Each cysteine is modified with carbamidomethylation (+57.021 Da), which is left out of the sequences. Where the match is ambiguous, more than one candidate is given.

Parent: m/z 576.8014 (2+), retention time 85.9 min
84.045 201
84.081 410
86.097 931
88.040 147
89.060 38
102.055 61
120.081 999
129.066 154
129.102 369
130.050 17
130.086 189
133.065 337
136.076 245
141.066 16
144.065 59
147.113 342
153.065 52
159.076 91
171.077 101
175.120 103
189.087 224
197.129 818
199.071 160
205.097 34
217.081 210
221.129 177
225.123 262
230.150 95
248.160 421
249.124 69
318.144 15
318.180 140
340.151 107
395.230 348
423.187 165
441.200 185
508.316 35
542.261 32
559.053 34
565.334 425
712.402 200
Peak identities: 147.113 = y1 +K | 248.160 = y2 +T | 395.230 = y3 +F | 508.316 = y4 +L | 565.334 = y5 +G | 712.402 = y6 +F | 225.123 = b2 +[Gln->pyro-Glu]-QI | 340.151 = b3 +D | 441.200 = b4 +T | 129.102 = y1-H2O | 130.086 = y1-NH3 | 230.150 = y2-H2O | 423.187 = b4-H2O | 84.045 = a1 | 197.129 = a2 | 189.087 = internal DT-CO | 199.071 = internal DT-H2O | 205.097 = internal FG | 217.081 = internal DT | 221.129 = internal TF-CO | 249.124 = internal TF | 318.180 = internal FGL | 84.081 = immonium K-NH3 | 86.097 = immonium L/I | 88.040 = immonium D | 120.081 = immonium F
Plausible peptides:
1. [Gln->pyro-Glu]-QIDTFGLFTK, 99%
Mods: cyclisation to pyroglutamate on the N-terminus | Elemental formula: C55H81N11O16 | Monoisotopic mass: 1151.5863 Da | Explained intensity: 85% | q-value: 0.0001 | Precursor neutral mass: 1151.588 Da | Order taken from the database: Q1-I2

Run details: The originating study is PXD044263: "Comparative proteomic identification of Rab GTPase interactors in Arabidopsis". Sample from Arabidopsis thaliana. The proteins underwent trypsin digestion. MS/MS acquired on Q Exactive.